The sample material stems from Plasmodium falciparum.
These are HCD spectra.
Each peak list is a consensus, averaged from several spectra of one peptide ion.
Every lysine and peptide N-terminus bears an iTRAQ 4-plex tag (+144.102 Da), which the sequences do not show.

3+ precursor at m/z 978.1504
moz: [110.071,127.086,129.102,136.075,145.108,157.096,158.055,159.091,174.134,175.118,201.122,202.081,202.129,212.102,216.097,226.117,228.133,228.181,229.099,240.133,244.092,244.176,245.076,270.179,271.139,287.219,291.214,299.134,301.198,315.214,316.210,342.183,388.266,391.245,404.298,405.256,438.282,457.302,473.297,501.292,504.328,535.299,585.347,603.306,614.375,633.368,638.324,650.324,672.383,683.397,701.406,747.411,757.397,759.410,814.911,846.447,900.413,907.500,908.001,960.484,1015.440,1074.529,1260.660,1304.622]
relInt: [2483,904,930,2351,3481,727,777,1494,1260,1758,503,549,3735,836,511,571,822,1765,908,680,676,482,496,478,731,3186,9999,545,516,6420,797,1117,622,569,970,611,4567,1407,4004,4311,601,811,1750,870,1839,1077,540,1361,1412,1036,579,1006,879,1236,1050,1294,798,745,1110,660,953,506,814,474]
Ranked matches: {"GLWLSYDKFDDETNNSSSFFK": 0.99}
Elemental formula: C126[13C]9H194N29[15N]3O41; Explained intensity: 67%; Species: Plasmodium falciparum; Stretches of unproven order: Y6-D10, E12-T13
Marked peaks:
* 136.075 = Y immonium
* 145.108 = whole tag
* 159.091 = W immonium
* 174.134 = a1
* 201.122 = internal LS
* 202.081 = internal NS
* 202.129 = b1
* 216.097 = internal TN
* 245.076 = internal DE
* 287.219 = a2
* 291.214 = y1
* 315.214 = b2
* 438.282 = y2
* 473.297 = a3
* 501.292 = b3
* 535.299 = internal DKF
* 585.347 = y3
* 614.375 = b4
* 638.324 = internal SYDK
* 650.324 = internal DKFD
* 672.383 = y4
* 683.397 = b5-H2O
* 701.406 = b5
* 757.397 = b10^2
* 759.410 = y5
* 814.911 = b11^2
* 846.447 = y6
* 960.484 = y7
* 1074.529 = y8
* 1304.622 = y10